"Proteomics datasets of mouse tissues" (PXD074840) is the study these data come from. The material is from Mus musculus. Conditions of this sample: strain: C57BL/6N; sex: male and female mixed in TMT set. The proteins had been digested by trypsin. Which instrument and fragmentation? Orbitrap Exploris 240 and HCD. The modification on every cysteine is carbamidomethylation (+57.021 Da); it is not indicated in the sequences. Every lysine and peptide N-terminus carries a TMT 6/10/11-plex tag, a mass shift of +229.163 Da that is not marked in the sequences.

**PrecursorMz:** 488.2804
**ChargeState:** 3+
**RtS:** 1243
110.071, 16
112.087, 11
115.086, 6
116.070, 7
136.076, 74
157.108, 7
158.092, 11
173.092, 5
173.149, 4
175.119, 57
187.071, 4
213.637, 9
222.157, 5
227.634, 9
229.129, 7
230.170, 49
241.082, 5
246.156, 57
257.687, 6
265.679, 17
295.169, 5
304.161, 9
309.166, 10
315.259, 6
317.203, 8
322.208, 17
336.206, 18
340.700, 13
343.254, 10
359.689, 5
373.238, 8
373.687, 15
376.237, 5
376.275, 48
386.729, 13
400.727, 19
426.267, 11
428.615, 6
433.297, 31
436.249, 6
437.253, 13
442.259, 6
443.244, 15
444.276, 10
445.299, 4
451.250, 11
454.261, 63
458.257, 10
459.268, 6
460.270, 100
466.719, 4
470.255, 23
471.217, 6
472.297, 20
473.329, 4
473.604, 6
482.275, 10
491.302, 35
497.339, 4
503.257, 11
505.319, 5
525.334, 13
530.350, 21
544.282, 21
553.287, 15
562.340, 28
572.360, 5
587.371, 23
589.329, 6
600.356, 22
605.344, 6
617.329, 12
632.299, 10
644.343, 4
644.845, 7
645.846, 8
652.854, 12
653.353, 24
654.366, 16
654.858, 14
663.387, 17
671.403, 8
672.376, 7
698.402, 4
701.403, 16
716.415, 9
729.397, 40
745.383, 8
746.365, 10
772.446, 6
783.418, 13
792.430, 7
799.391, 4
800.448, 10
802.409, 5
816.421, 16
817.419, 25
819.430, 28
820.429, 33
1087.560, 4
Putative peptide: RGVEETADK
Confidence: confident
Molecular formula: C56[13C]8H109N15[15N]2O21
Monoisotopic mass: 1461.8193 Da
Precursor mass error: +0.0 ppm
Explained intensity: 26%
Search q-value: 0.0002
Protein match: 17-beta-hydroxysteroid dehydrogenase 13 (Hsd17b13, Q8VCR2)
Residues: 71-79
Residues whose order the peaks leave open: R1-E4
Labelled peaks: y1 = 376.275, y2 = 491.302, y2^2 = 246.156, y3 = 562.340, y4 = 663.387, y5 = 792.430, b4 = 671.403, b4^2 = 336.206, b5 = 800.448, b5^2 = 400.727, b6^2 = 451.250, b8 = 1087.560, b8^2 = 544.282, b2-17 = 426.267, b2-17^2 = 213.637, b3-17 = 525.334, b5-17 = 783.418, a5 = 772.446, parent-18^3 = 482.275, immonium R-17 = 112.087, tag ion = 230.170
Looks chimeric with: SHYEEGPGK, charge 3, m/z 487.93; its peaks: y2 = 433.297, b2 = 454.261, y3 = 530.350, y4 = 587.371, b3 = 617.329, y5 = 716.415, b4 = 746.365